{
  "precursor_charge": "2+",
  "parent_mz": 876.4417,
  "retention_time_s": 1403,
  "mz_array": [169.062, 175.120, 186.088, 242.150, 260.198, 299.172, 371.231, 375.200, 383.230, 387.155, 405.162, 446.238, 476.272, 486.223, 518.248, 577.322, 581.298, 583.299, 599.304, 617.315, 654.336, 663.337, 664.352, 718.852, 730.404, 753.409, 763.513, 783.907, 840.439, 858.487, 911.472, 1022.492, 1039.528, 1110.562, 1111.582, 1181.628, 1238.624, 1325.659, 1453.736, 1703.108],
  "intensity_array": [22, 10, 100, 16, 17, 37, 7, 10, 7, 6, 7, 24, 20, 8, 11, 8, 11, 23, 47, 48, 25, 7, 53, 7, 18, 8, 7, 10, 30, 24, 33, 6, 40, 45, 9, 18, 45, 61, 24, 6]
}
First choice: GQIQSGAAQASVAHAAER, firm, 99%
Modifications: none; Monoisotopic mass: 1750.8711 Da; Share of listed intensity explained: 64%; Cleavages seen: 14 of 17; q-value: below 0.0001; Source protein: Glutathione S-transferase, C-terminal domain (Pden_1834, A1B337); Organism: Paracoccus denitrificans; Observed mass: 1750.869 Da
Peak identities:
169.062: b2-NH3
175.120: y1
186.088: b2
242.150: int(QI)
299.172: b3
375.200: y3
446.238: y4
583.299: y5
654.336: y6
663.337: y14++
718.852: y15-NH3++
753.409: y7
783.907: y16++
840.439: y8
911.472: y9
1022.492: y10-NH3
1039.528: y10
1110.562: y11
1238.624: y13
1325.659: y14
1453.736: y15

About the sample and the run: The biological source of the sample is Paracoccus denitrificans PD1222. The sample: strain: PD1222; material: cells; time: mid-exponential phase; extract: SDS lysate, tryptic peptides (SP3). The digestion used trypsin. Instrument for these spectra: Q Exactive.